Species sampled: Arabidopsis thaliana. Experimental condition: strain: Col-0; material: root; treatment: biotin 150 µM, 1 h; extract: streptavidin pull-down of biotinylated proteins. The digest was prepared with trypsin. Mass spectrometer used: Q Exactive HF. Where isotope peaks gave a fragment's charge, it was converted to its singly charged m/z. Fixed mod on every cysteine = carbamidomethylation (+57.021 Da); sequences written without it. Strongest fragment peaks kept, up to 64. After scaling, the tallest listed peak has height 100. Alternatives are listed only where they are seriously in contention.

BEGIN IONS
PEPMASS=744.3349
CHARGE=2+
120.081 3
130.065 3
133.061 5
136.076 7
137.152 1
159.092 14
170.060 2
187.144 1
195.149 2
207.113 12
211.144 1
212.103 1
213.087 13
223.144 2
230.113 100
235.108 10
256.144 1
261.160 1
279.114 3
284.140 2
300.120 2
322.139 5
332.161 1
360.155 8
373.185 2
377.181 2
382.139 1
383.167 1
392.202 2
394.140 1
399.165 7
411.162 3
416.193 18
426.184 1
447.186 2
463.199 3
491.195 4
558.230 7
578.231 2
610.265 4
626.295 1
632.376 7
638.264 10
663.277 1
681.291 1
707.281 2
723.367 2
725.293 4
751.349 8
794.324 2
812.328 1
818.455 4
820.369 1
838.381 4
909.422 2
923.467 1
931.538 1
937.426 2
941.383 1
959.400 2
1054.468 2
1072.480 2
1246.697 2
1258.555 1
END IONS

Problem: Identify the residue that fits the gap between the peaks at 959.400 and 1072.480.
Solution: Peak-to-peak difference 113.080; matches leucine or isoleucine (L/I), residue mass 113.084.

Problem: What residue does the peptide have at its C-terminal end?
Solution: Asparagine, written N.

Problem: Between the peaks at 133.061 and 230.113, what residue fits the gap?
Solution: The difference is 97.052, which corresponds to proline (P), residue mass 97.053.

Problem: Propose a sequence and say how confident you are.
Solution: AYSPDFMFIWPN - 0.99

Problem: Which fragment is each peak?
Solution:
133.061	y1+ +N
230.113	y2+ +P
416.193	y3+ +W
235.108	b2+ +AY
322.139	b3+ +S
681.291	b6+ +PDF
812.328	b7+ +M
959.400	b8+ +F
1072.480	b9+ +I
1258.555	b10+ +W
212.103	y2-H2O+
213.087	y2-NH3+
399.165	y3-NH3+
937.426	y7-NH3+
663.277	b6-H2O+
794.324	b7-H2O+
941.383	b8-H2O+
1054.468	b9-H2O+
207.113	a2+
256.144	internal WP-CO
261.160	internal FI
279.114	internal FM
284.140	internal WP
300.120	internal SPD
360.155	internal PDF
392.202	internal MFI
394.140	internal DFM
426.184	internal FMF
447.186	internal SPDF
491.195	internal PDFM
638.264	internal PDFMF
751.349	internal PDFMFI
120.081	imm F
136.076	imm Y
159.092	imm W

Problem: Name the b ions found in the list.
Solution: b2, b3, b6, b7, b8, b9 and b10.

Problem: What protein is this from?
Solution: Methylcrotonoyl-CoA carboxylase beta chain, mitochondrial (MCCB, Q9LDD8), residues 480 to 491 (other genes whose proteins hold it: 2).

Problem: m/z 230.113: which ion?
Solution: m/z 230.113 is y2+: the last 2 residues (PN), charge 1+.

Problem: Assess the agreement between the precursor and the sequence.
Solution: The deviation from the calculated m/z of 744.3368 is -2.6 ppm.